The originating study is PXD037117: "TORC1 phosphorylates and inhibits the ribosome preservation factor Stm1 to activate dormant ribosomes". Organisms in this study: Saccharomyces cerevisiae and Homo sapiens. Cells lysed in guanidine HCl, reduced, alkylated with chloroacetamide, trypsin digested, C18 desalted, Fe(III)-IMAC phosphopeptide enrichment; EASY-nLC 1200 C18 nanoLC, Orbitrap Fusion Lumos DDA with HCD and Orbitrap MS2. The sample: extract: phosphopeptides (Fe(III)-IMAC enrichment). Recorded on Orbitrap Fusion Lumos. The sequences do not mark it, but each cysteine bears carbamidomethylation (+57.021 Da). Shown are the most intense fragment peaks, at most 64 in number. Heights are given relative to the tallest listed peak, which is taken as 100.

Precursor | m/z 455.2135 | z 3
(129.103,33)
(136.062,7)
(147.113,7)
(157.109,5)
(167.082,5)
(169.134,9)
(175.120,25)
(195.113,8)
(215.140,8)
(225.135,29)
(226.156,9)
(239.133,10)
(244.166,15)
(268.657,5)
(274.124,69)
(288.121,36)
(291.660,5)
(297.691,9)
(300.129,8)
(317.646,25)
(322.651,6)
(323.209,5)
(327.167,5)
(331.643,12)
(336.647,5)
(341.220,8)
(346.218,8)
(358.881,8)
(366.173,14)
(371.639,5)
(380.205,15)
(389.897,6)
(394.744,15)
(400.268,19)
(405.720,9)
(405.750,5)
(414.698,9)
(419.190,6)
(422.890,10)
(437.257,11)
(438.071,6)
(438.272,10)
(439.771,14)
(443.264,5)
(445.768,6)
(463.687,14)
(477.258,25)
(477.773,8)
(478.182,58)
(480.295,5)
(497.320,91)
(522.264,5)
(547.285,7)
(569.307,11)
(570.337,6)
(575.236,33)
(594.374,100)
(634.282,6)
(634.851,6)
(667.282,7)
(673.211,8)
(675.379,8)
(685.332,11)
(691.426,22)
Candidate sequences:
- RT(+79.97)AS(+79.97)PPPPPKR, probability 99%
Modifications: phosphorylation on T2 and phosphorylation on S4; Formula: C53H92N18O20P2; Calculated mass: 1362.6211 Da; Bonds covered: 6 of 10
Peak assignments:
157.109	y_1-H2O
175.120	y_1
195.113	internal-PP
226.156	internal-PK
288.121	b_5-H3PO4(2+)
297.691	y_5(2+)
323.209	internal-PPK
336.647	b_6-H3PO4(2+)
346.218	y_6(2+)
394.744	y_7(2+)
400.268	y_3
478.182	b_4-H3PO4
480.295	y_4-NH3
497.320	y_4
575.236	b_5-H3PO4
594.374	y_5
673.211	b_5
691.426	y_6